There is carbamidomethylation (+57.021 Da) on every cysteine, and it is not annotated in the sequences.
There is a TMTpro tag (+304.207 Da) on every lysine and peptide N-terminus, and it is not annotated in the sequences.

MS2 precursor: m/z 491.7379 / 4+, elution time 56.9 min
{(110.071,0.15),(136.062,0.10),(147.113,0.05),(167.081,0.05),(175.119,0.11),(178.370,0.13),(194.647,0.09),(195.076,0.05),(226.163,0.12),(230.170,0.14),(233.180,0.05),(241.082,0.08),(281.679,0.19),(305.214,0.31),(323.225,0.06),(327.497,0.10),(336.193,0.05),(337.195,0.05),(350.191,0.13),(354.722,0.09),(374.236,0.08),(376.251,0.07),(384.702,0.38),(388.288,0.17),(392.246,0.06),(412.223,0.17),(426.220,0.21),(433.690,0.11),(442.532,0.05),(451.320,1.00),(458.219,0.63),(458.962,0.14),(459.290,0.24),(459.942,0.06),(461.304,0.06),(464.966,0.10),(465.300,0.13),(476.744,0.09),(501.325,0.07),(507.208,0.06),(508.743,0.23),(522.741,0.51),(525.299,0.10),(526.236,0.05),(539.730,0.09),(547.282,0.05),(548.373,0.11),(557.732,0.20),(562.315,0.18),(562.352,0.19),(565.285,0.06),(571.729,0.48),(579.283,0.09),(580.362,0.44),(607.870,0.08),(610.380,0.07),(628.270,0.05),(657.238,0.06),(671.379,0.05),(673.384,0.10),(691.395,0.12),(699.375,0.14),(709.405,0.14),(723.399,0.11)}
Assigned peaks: [(110.071, "immonium H"), (226.163, "y1++"), (281.679, "y2-H2O++"), (305.214, "intact tag"), (350.191, "b4++"), (376.251, "b1"), (384.702, "b5-H3PO4++"), (433.690, "b5++"), (451.320, "y1"), (458.219, "b6-H3PO4++"), (507.208, "b6++"), (522.741, "b7-H3PO4++"), (562.315, "b3"), (562.352, "y2-H2O"), (571.729, "b7++"), (579.283, "b8-H3PO4++"), (580.362, "y2"), (628.270, "b8++"), (671.379, "a4"), (691.395, "y3-H2O"), (699.375, "b4"), (709.405, "y3")]
Best hit: ADAHS[+79.9663]M[+15.9949]ELEEK 0.99
Mods: phosphorylation on S5 and oxidation on M6
Chemical formula: C67[13C]14H133N16[15N]4O31PS
Calculated mass: 1962.9255 Da
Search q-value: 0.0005
From protein: Secretogranin-1 (Chgb, P16014)
Protein's organism: Mus musculus

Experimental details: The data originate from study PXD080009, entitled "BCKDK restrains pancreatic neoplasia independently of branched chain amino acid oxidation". The sample originates from Mus musculus. Conditions of this sample: material: pancreas tissue; extract: phosphopeptide enrichment (Fe-NTA). Digestion: trypsin. Fragmentation: HCD; instrument: Orbitrap Fusion Lumos.